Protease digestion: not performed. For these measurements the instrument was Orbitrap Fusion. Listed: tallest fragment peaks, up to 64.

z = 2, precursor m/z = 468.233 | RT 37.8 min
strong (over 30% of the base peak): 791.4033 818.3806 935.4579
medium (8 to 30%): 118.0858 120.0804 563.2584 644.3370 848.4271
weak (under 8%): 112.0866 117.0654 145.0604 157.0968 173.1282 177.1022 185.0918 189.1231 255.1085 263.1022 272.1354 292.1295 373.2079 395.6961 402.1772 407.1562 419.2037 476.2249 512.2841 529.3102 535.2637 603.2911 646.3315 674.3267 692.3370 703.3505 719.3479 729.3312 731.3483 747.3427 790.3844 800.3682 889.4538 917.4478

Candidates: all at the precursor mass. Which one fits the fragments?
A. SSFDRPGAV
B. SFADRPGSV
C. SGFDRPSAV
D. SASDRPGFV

C

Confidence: 99%
Assignments:
ion	m/z
immonium R-NH3	112.09
a2	117.07
y1	118.09
immonium F	120.08
b2	145.06
internal PS-CO	157.10
internal PS	185.09
y2	189.12
internal FD	263.10
internal DR	272.14
b3	292.13
y4	373.21
b4	407.16
internal FDR	419.20
internal GFDR	476.22
y5-NH3	512.28
y5	529.31
a5	535.26
b5	563.26
y6	644.34
a7	719.35
b7-H2O	729.33
b7	747.34
a8	790.38
y7	791.40
b8-H2O	800.37
b8	818.38
y8	848.43
parent	935.46